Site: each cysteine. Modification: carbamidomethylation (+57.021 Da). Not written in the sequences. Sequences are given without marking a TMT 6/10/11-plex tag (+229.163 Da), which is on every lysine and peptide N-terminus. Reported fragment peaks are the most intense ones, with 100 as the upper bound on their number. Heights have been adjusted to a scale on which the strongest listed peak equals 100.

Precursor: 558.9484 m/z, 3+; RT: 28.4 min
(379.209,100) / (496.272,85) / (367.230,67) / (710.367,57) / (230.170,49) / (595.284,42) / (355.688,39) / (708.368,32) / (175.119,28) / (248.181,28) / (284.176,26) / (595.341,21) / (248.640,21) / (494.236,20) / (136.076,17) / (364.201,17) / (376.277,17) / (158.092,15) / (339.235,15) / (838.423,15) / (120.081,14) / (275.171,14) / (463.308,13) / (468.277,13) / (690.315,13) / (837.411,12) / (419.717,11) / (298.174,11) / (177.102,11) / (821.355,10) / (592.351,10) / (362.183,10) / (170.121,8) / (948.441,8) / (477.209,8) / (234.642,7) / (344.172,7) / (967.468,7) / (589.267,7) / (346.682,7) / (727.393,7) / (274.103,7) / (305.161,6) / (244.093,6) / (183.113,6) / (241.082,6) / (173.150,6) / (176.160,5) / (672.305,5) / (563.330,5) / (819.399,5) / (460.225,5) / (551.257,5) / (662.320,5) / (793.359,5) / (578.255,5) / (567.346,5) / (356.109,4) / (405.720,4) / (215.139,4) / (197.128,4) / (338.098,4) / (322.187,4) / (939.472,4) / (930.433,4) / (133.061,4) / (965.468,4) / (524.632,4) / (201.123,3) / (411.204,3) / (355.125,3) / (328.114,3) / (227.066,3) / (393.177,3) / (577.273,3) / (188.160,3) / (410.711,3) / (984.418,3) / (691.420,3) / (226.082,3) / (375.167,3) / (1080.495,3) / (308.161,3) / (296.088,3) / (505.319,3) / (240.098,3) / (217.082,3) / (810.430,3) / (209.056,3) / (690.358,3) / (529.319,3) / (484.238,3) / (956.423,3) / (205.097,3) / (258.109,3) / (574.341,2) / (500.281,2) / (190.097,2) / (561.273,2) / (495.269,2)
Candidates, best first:
#1 HEVDQELTDGFR (99%)
PTMs: only the fixed ones
Chemical formula: C69[13C]4H112N19[15N]O25
Calculated monoisotopic mass: 1673.8212 Da
Precursor error: +1.3 ppm
Cleavages seen: 11 of 11
Measured neutral mass: 1673.823 Da
Peak annotations: immonium F 120.08; y1-NH3 158.09; y1 175.12; int. GF-CO 177.10; int. LT-H2O 197.13; int. GF 205.10; int. LT 215.14; int. TD 217.08; intact tag 230.17; int. QE-H2O 240.10; int. DQ 244.09; b2(2+) 248.64; int. QE 258.11; int. TDG 274.10; b3(2+) 298.17; y2-NH3 305.16; y2 322.19; a1 339.24; b4-H2O(2+) 346.68; b4(2+) 355.69; y3-NH3 362.18; b1 367.23; y3 379.21; b5-H2O(2+) 410.71; b5-NH3(2+) 411.20; b5(2+) 419.72; a2 468.28; y4-NH3 477.21; b6(2+) 484.24; y4 494.24; b2 496.27; a3 567.35; y5-H2O 577.27; y5-NH3 578.26; y5 595.28; b3 595.34; y6-H2O 690.36; y6 708.37; b4 710.37; a5 810.43; y7-H2O 819.40; y7 837.41; b5 838.42; a6 939.47; y8-NH3 948.44; y8 965.47; b6 967.47; y9 1080.50

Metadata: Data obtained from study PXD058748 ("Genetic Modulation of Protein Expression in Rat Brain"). organism=Rattus norvegicus. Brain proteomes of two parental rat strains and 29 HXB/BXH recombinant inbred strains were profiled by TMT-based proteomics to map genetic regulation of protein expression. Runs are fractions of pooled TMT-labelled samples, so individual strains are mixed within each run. Sample conditions: material: whole brain. Proteins were digested with trypsin. MS2 spectra: HCD, acquired on Orbitrap Fusion.